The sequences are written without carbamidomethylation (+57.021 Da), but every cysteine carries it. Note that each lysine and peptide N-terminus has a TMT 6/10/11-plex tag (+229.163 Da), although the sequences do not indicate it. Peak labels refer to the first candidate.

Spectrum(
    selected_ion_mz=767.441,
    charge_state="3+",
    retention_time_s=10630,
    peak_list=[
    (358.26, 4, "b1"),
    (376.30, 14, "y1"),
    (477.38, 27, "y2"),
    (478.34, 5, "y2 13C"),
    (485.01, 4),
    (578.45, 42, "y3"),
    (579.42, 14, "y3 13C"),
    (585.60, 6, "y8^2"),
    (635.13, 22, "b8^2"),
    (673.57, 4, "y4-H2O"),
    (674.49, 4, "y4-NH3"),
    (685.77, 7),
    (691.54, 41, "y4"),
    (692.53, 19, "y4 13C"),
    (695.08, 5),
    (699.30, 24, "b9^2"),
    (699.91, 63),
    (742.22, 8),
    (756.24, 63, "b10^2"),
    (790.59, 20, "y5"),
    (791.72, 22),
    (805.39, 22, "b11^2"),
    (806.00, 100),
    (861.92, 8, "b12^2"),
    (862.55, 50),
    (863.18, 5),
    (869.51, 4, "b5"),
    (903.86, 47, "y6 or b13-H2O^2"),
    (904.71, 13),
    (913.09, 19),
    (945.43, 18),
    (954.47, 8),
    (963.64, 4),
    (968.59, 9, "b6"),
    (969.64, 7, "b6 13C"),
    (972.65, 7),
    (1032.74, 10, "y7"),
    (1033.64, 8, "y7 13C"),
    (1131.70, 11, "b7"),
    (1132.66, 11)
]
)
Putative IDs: {"QPEWVVYHELVLTTK": 0.99}
Formula: C103[13C]8H172N22[15N]2O28; Calculated mass: 2299.2982 Da; Intensity explained: 56%; Bond coverage: 11 of 14; Protein: ATP-dependent RNA helicase DHX8 (DHX8, Q14562); Location: 1145-1159

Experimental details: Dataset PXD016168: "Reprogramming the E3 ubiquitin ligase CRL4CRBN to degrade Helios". The sample was sourced from Homo sapiens. Recorded for this sample: run type: fraction series; strain: Jurkat; material: cells; health: T-cell acute lymphoblastic leukemia cell line; time: 4 hours; tmt channels: vehicle (DMSO) x3, ALV1 1 µM, ALV2 1 µM; fraction: 16. Proteins were digested with trypsin. For these measurements the instrument was Orbitrap Fusion Lumos and fragmentation was done by CID. Fragment m/z values are accurate only to about 0.5.